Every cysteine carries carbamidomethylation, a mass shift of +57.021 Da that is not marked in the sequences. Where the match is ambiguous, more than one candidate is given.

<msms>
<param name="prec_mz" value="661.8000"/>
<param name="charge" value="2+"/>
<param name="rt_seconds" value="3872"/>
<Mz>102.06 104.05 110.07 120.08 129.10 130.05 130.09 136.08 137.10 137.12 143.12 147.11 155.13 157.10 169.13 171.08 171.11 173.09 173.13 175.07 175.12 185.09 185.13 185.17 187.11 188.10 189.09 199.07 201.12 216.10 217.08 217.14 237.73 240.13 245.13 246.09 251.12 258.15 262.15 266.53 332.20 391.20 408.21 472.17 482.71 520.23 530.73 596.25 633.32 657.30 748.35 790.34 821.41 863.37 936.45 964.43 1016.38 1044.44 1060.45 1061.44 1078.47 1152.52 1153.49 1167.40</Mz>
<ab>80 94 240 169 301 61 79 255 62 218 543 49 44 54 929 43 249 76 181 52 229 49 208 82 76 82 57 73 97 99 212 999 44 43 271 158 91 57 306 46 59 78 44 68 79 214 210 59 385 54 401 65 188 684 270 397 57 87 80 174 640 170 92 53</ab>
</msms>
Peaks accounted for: y1 +R (175.12), y2 +S (262.15), y3 +E (391.20), y4 +E (520.23), y5 +L (633.32), y6 +D (748.35), y7 +N(+0.98) (863.37), y8 +T (964.43), y8++ (482.71), y9 +N (1078.47), b2 +LM (245.13), b9 (1061.44), y9-H2O (1060.45), y9-H2O++ (530.73), y10-H2O++ (596.25), a2 (217.14), int(NT-CO) (188.10), int(TN(+0.98)-CO) (189.09), int(TN(+0.98)-H2O) (199.07), int(NT) (216.10), int(TN(+0.98)) (217.08), int(MN) (246.09), imm E (102.06), imm M (104.05)
Rank 1: LMNTN(+0.98)DLEESR (prob. 99%)
Modified residues: deamidation on N5
Elemental formula: C52H87N15O23S
Calculated monoisotopic mass: 1321.5820 Da
Mass error: +2.6 ppm
Protein: Legumain (LGMN, Q99538)
Measured neutral mass: 1321.585 Da

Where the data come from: The sample was prepared from Homo sapiens. Sample conditions: material: prostate tissue, formalin-fixed paraffin-embedded; method: Super-SILAC spike-in standard, SAX fractionation, Q Exactive; extract: whole cell protein extract, FASP digest. Enzyme: trypsin. Fragmentation | HCD.